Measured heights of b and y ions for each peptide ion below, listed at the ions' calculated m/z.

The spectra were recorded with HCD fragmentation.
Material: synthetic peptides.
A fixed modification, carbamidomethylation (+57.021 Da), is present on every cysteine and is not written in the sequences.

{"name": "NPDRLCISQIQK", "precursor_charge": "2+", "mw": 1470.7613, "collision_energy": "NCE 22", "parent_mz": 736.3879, "peak_mz": [1197.604, 275.171, 147.113, 663.335, 573.327, 1084.520, 630.840, 1325.663, 869.430, 679.366, 542.764, 603.346, 599.306], "h": [100, 66, 60, 60, 56, 44, 43, 39, 36, 36, 32, 24, 20], "ann": ["b10", "y2", "y1", "b11^2", "y9^2", "b9", "y10^2", "b11", "b7", "y11^2", "b9^2", "y5", "b10^2"]}

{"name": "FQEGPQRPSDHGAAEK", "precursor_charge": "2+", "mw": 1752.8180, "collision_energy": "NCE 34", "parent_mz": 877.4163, "peak_mz": [1142.522, 739.842, 739.853, 704.324, 612.310, 675.331, 668.805, 1279.581, 276.134, 804.363, 475.251, 1478.677, 1478.698, 640.294, 147.113, 843.411, 911.422, 347.193], "h": [100, 58, 58, 57, 53, 50, 42, 41, 38, 37, 29, 29, 29, 22, 21, 21, 21, 19], "ann": ["b10", "b14^2", "y14^2", "b13^2", "y6", "y13^2", "b12^2", "b11", "b2", "b15^2", "y5", "b14", "y14", "b11^2", "y1", "b7", "y9", "y3"]}

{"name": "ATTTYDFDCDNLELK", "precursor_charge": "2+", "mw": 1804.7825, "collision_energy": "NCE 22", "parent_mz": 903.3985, "peak_mz": [1268.546, 1006.451, 817.356, 1153.519, 1431.610, 891.424, 766.832, 260.197, 389.239, 653.278, 147.113, 538.251, 800.346, 375.187, 915.373, 716.308, 731.393, 1532.657, 616.366, 867.880, 502.324, 173.092, 1417.558, 1546.600, 1190.431, 1659.684, 1304.474, 1633.705, 1075.404, 274.140], "h": [100, 61, 59, 52, 38, 33, 31, 30, 29, 25, 19, 18, 16, 16, 14, 13, 13, 11, 10, 9, 8, 7, 7, 6, 4, 3, 3, 3, 2, 1], "ann": ["y10", "y8", "y13^2", "y9", "y11", "y7", "y12^2", "y2", "y3", "b6", "y1", "b5", "b7", "b4", "b8", "y11^2", "y6", "y12", "y5", "y14^2", "y4", "b2", "b12", "b13", "b10", "b14", "b11", "y13", "b9", "b3"]}

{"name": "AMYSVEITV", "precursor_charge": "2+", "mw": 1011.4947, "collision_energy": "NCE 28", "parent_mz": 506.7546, "peak_mz": [219.134, 118.086, 681.291, 895.423], "h": [100, 74, 68, 42], "ann": ["y2", "y1", "b6", "b8"]}

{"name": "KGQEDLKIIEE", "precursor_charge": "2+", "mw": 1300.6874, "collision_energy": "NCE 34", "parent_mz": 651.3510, "peak_mz": [148.060, 277.103, 912.515, 1025.599, 577.824, 799.431, 513.303, 314.182, 1173.600, 186.124, 456.761, 400.219, 390.187, 988.520, 859.477, 1154.642, 631.366], "h": [100, 26, 18, 17, 15, 14, 14, 14, 13, 11, 9, 5, 5, 5, 4, 3, 3], "ann": ["y1", "y2", "b8", "b9", "b10^2", "b7", "b9^2", "b3", "y10", "b2", "b8^2", "b7^2", "y3", "y8", "y7", "b10", "y5"]}

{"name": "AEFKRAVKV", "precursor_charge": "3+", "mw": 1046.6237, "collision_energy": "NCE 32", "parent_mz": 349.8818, "peak_mz": [424.279, 201.087, 246.181, 700.483, 118.086, 632.352, 572.388, 488.801, 350.745, 802.457, 286.698, 847.551], "h": [100, 93, 87, 69, 67, 50, 37, 25, 21, 12, 9, 7], "ann": ["y7^2", "b2", "y2", "y6", "y1", "b5", "y5", "y8^2", "y6^2", "b7", "y5^2", "y7"]}

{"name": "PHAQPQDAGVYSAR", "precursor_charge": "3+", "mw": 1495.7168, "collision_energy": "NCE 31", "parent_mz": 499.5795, "peak_mz": [496.251, 652.341, 434.215, 838.405, 902.411, 333.188, 387.680, 723.378, 235.119, 774.353, 595.320, 330.167, 532.262, 306.156, 451.709, 175.119, 248.629, 423.199, 246.156, 531.267, 659.326, 266.137, 845.390, 966.464], "h": [100, 73, 56, 31, 25, 24, 23, 21, 16, 16, 15, 9, 8, 7, 7, 7, 6, 6, 5, 5, 4, 4, 3, 2], "ann": ["y4", "y6", "b4", "y8", "b9", "y3", "b7^2", "y7", "b2", "b7", "y5", "b6^2", "y10^2", "b3", "b9^2", "y1", "y4^2", "b8^2", "y2", "b5", "b6", "b5^2", "b8", "y9"]}

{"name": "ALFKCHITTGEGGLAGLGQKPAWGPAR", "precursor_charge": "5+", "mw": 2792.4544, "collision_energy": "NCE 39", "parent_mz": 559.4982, "peak_mz": [754.399, 400.230, 619.344, 185.128, 534.291, 686.838, 441.751, 586.310, 882.494, 343.209, 175.119, 658.327, 654.862, 657.347, 757.381, 590.833, 870.452, 870.465, 377.703, 629.816, 565.295, 1067.574, 246.156, 379.194, 332.197, 1372.668, 486.260, 172.108, 743.380, 435.736, 971.513, 200.619, 536.784, 505.780, 1010.553, 293.658, 576.303, 460.292, 420.213, 329.177, 1258.625, 892.462, 1072.561, 458.227, 439.220], "h": [100, 30, 20, 19, 18, 15, 12, 12, 11, 11, 10, 9, 9, 8, 6, 6, 5, 5, 5, 5, 5, 4, 4, 3, 3, 3, 2, 2, 2, 2, 2, 2, 2, 1, 1, 1, 1, 1, 1, 1, 1, 1, 1, 1, 1], "ann": ["y7", "y4", "y12^2", "b2", "y10^2", "b13^2", "y8^2", "y5", "y8", "y3", "y1", "b12^2", "y13^2", "y6", "b6", "y11^2", "y25^3", "b7", "y7^2", "b11^2", "b10^2", "y10", "y2", "b6^2", "b3", "b13", "b8^2", "y3^2", "b14^2", "b7^2", "b8", "y4^2", "b9^2", "y9^2", "y9", "y5^2", "b17^3", "b4", "b11^3", "y6^2", "b11", "b18^2", "b9", "b13^3", "b12^3"]}

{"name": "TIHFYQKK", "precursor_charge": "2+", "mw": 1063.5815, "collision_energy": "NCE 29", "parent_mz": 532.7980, "peak_mz": [425.732, 850.457, 713.398, 352.198, 147.113, 566.330, 482.274, 499.266, 275.208, 790.388, 215.139, 662.330, 918.483, 403.266], "h": [100, 32, 29, 22, 14, 12, 6, 6, 6, 6, 5, 4, 3, 3], "ann": ["y6^2", "y6", "y5", "b3", "y1", "y4", "y7^2", "b4", "y2", "b6", "b2", "b5", "b7", "y3"]}

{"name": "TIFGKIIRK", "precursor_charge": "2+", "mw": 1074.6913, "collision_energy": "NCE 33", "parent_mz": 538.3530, "peak_mz": [861.567, 431.287, 714.498, 215.139, 147.113, 529.382, 357.753, 487.829, 657.477, 416.298, 329.242], "h": [100, 70, 51, 31, 30, 23, 10, 10, 8, 8, 5], "ann": ["y7", "y7^2", "y6", "b2", "y1", "y4", "y6^2", "y8^2", "y5", "y3", "y5^2"]}